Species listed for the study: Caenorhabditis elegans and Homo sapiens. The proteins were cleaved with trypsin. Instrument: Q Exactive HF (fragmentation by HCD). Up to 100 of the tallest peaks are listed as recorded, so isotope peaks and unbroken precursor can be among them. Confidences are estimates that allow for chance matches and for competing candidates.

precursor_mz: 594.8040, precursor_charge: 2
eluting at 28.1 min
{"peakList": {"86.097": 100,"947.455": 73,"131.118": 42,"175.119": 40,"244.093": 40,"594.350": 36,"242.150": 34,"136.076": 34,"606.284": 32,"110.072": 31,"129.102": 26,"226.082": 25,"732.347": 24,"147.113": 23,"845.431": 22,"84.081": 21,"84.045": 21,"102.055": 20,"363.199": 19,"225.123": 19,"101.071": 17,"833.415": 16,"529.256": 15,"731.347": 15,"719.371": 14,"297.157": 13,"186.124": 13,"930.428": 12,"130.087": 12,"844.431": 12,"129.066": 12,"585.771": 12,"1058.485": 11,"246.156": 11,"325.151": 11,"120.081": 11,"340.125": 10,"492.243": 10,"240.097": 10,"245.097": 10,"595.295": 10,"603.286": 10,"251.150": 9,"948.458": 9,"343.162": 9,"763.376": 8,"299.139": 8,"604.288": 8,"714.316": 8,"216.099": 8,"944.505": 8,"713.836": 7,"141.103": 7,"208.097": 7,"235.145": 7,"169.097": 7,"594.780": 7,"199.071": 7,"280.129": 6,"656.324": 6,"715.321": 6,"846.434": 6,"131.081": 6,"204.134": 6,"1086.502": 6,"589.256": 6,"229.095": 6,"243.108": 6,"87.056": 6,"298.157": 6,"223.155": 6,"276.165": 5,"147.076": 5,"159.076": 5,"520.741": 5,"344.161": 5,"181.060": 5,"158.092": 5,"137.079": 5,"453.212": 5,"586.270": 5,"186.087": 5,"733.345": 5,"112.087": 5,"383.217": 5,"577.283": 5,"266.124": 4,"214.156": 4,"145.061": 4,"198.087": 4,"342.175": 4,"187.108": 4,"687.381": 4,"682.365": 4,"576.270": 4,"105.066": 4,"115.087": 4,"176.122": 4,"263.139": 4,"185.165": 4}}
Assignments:
175.119: y1
276.165: y2
363.199: y3
492.243: y4
606.284: y5
719.371: y6
833.415: y7
947.455: y8
242.150: b2
158.092: y1-NH3
589.256: y5-NH3
930.428: y8-NH3
1058.485: y9-NH3
529.256: y9-H2O²⁺
225.123: b2-NH3
453.212: b4-NH3
214.156: a2
342.175: internal-NNL
84.045: Imm-E-H2O
86.097: Imm-L/I
87.056: Imm-N
101.071: Imm-Q
102.055: Imm-E
112.087: Imm-R-NH3
176.122: y1 13C
948.458: y8 13C
Suggested sequence: LQNNLNESTR - near certain, 99%
Modified residues: none | Error: +3.3 ppm | Intensity explained: 40% | Protein's organism: Caenorhabditis elegans | Neutral mass: 1187.593 Da | Residues whose order the peaks leave open: L1-Q2